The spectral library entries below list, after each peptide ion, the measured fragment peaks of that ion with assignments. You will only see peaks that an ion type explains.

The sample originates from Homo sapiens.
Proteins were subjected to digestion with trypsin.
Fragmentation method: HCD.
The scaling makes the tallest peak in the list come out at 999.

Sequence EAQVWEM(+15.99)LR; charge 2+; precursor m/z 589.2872
158.092 15 y1-NH3
159.092 68 immonium W
173.093 64 a2
175.119 113 y1
183.076 266 b2-H2O
200.103 180 int(AQ)
200.139 53 int(QV-CO)
201.087 16 b2
228.135 28 int(QV)
288.202 108 y2
311.135 999 b3-H2O
316.128 19 int(WE)
329.146 216 b3
367.169 24 y5-NH3++
371.239 165 y3-CH4SO
375.684 22 y5++
410.201 30 b4-H2O
428.216 16 b4
435.238 163 y3
480.244 72 y7-H2O++
500.282 319 y4-CH4SO
546.268 29 y4-H2O
564.281 409 y4
596.282 67 b5-H2O
686.362 847 y5-CH4SO
750.358 715 y5
785.431 279 y6-CH4SO
849.433 193 y6
913.485 60 y7-CH4SO
Chance of being right: 99%

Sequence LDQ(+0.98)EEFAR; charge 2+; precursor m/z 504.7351
120.081 44 immonium F
158.092 23 y1-NH3
175.119 151 y1
201.123 353 a2
211.107 14 b2-H2O
217.081 30 int(DQ(+0.98)-CO)
229.118 421 b2
241.082 67 int(Q(+0.98)E-H2O)
245.077 89 int(DQ(+0.98))
246.156 135 y2
259.091 40 int(Q(+0.98)E)
340.150 19 b3-H2O
356.106 12 int(DQ(+0.98)E-H2O)
358.159 55 b3
374.120 42 int(DQ(+0.98)E)
376.198 35 y3-NH3
393.224 285 y3
487.206 15 b4
522.267 446 y4
633.299 64 y5-H2O
651.309 475 y5
762.341 166 y6-H2O
780.351 919 y6
877.370 96 y7-H2O
895.378 999 y7
Chance of being right: 99%

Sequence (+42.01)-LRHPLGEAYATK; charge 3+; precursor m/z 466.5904
110.071 131 immonium H
128.107 91 a1
129.103 330 y1-H2O
130.086 245 y1-NH3
136.076 506 immonium Y
147.113 452 y1
183.149 248 int(PL-CO)
211.144 90 int(PL)
225.136 133 b3++
230.151 102 y2-H2O
248.161 349 y2
258.109 93 int(GEA)
273.662 69 b4++
306.145 60 int(AYA)
312.203 216 b2
319.199 179 y3
330.203 78 b5++
358.715 61 b6++
421.272 104 a3
423.235 331 b7++
431.256 71 b3-H2O
449.262 999 b3
458.755 470 b8++
460.922 64 precursor-NH3+++
475.251 258 y9++
482.258 156 y4
540.290 89 b9++
546.324 56 b4
553.301 151 y5
659.410 77 b5
682.346 61 y6
739.363 629 y7
852.451 261 y8
916.501 231 b8
Chance of being right: 99%

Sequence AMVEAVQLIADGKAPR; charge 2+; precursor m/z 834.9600
101.071 175 immonium Q
102.055 76 immonium E
175.090 290 a2
175.119 315 y1
201.087 108 int(EA)
201.124 132 int(VE-CO)
203.085 519 b2
228.134 113 int(VQ)
229.119 195 int(VE)
242.149 90 int(QL)
255.145 83 y2-NH3
272.172 240 y2
299.170 91 int(AVQ)
300.155 291 int(VEA)
302.153 200 b3
343.207 121 y3
431.196 139 b4
474.237 71 a5
502.232 196 b5
528.325 999 y5
643.351 141 y6
714.388 451 y7
827.473 511 y8
940.558 439 y9
1050.608 89 y10-H2O
1051.592 165 y10-NH3
1068.615 476 y10
1167.688 222 y11
1238.730 131 y12
1367.755 92 y13
Chance of being right: 99%